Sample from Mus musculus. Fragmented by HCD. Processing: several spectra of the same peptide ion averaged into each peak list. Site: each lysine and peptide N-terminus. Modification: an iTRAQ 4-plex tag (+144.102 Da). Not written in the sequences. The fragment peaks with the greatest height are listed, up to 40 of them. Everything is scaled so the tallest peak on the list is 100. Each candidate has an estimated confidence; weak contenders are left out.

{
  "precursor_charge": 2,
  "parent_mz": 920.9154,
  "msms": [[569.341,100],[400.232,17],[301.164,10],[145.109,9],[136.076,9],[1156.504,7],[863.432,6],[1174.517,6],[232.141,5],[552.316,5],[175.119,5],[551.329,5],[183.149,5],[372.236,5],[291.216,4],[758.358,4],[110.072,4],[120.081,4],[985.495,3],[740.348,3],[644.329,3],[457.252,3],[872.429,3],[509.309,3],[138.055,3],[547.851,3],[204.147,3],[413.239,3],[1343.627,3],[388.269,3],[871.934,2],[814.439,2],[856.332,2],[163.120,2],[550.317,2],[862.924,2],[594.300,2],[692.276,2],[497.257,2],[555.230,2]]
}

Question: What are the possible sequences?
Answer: SS(ph)VGWDATEDPPLSR
Probability correct: 95%

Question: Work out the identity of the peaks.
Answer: 145.109 is cleaved tag, 175.119 is y1, 204.147 is a1, 232.141 is b1, 301.164 is b2-98, 400.232 is b3-98, 457.252 is b4-98, 551.329 is y5-18, 552.316 is y5-17, 555.230 is b4, 569.341 is y5, 758.358 is b6-98, 856.332 is b6, 871.934 is precursor-98(2+), 872.429 is precursor-98(2+) M+1, 985.495 is y9, 1174.517 is b10-98, 1343.627 is y12

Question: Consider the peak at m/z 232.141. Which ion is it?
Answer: m/z 232.141 is due to b1, that is, the first residue (S), charge 1+.